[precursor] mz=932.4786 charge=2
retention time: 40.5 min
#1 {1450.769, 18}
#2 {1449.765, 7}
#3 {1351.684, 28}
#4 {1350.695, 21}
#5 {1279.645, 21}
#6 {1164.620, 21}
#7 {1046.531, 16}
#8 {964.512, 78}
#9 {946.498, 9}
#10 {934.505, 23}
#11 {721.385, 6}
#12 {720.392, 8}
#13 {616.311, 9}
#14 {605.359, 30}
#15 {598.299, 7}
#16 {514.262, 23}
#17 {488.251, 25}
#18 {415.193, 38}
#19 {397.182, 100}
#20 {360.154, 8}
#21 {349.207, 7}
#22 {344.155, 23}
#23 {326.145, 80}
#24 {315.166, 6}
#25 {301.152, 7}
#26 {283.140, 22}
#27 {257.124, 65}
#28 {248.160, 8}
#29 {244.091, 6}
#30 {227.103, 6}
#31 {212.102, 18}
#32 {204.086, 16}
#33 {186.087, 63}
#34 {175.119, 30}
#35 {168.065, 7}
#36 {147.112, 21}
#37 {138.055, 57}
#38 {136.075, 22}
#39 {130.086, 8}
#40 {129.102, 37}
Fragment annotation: y1 +K (147.112); y2 +T (248.160); y3 +T (349.207); y5 +KQ (605.359); y6 +D (720.392); y8 +PF (964.512); y10 +SL (1164.620); y11 +D (1279.645); y12 +A (1350.695); y13 +V (1449.765); b2 +[+43.0058]-AA (186.087); b3 +A (257.124); b4 +S (344.155); b5 +A (415.193); b6 +V (514.262); y1-18 (129.102); y1-17 (130.086); y8-18 (946.498); b4-18 (326.145); b5-18 (397.182); internal AASA (301.152); internal PFD (360.154); internal PFDK (488.251); internal PFDKQ (616.311)
Putative peptide: [+43.0058]-AAASAVADSLPFDKQTTK, probability 99%
Molecular formula: C80H130N22O29
Calculated mass: 1862.9374 Da
Precursor error: +2.8 ppm
Explained intensity: 71%
Bonds covered: 13 of 17
Organism: Homo sapiens
Precursor neutral mass: 1862.943 Da

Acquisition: Organism: Homo sapiens. Which fragmentation method? HCD.